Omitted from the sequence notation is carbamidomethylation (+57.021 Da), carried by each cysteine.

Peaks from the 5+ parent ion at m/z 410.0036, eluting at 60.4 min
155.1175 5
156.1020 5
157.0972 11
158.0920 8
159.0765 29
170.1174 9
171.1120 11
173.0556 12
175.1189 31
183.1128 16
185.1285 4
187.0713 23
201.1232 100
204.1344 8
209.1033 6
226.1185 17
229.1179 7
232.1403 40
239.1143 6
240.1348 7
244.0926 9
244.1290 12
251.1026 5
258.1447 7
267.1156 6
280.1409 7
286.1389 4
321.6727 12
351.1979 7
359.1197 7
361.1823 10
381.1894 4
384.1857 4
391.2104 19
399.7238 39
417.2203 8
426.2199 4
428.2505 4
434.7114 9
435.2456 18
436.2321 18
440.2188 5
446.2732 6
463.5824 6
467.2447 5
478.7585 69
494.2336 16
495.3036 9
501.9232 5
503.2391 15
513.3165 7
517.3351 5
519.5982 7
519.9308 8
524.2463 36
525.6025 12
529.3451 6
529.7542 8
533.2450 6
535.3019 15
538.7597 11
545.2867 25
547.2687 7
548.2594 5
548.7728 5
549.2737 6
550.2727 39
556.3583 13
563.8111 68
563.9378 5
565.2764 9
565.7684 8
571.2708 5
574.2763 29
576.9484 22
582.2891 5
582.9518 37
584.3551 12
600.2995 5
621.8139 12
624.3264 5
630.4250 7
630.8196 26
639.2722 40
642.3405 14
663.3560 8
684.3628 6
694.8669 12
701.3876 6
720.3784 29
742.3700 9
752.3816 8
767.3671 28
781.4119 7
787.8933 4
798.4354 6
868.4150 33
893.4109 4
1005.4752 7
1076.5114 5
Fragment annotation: 175.1189 = y(1)+ +R | 232.1403 = y(2)+ +G | 361.1823 = y(3)+ +E | 524.2463 = y(4)+ +Y | 639.2722 = y(5)+ +D | 767.3671 = y(6)+ +K | 384.1857 = y(6)++ | 868.4150 = y(7)+ +T | 434.7114 = y(7)++ | 1005.4752 = y(8)+ +H | 503.2391 = y(8)++ | 1076.5114 = y(9)+ +A | 538.7597 = y(9)++ | 574.2763 = y(10)++ +A | 630.8196 = y(11)++ +I | 694.8669 = y(12)++ +K | 463.5824 = y(12)+++ | 752.3816 = y(13)++ +D | 501.9232 = y(13)+++ | 787.8933 = y(14)++ +A | 525.6025 = y(14)+++ | 582.9518 = y(16)+++ +GD | 187.0713 = b(2)+ +AD | 158.0920 = y(1)-NH3+ | 494.2336 = y(8)-H2O++ | 529.7542 = y(9)-H2O++ | 565.2764 = y(10)-H2O++ | 565.7684 = y(10)-NH3++ | 621.8139 = y(11)-H2O++ | 159.0765 = a(2)+ | 244.0926 = internal-GDA | 280.1409 = internal-AAH | 286.1389 = internal-DLG | 359.1197 = internal-GDAD | 381.1894 = internal-AAHT | 428.2505 = internal-ADKI
Proposed sequence: ADLGDADKIAAHTKDYEGR (firm, 99%)
Modifications: none | Elemental formula: C86H136N26O32 | Theoretical neutral mass: 2044.9814 Da | Precursor error: +0.1 ppm | Matched intensity: 40% | Protein's organism: Ruegeria pomeroyi | Neutral mass: 2044.982 Da | Order not shown by the fragments: A1-D2, G4-D5

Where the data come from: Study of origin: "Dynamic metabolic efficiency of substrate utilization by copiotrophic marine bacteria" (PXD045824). The study's record names Alteromonas macleodii and Ruegeria pomeroyi DSS-3. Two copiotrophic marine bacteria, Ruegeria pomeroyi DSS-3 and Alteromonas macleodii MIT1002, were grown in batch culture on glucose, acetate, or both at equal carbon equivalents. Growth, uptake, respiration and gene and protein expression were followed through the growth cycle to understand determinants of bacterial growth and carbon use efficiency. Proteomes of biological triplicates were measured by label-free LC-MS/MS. The peptides result from digestion with trypsin. What were the spectra measured on? Orbitrap Fusion.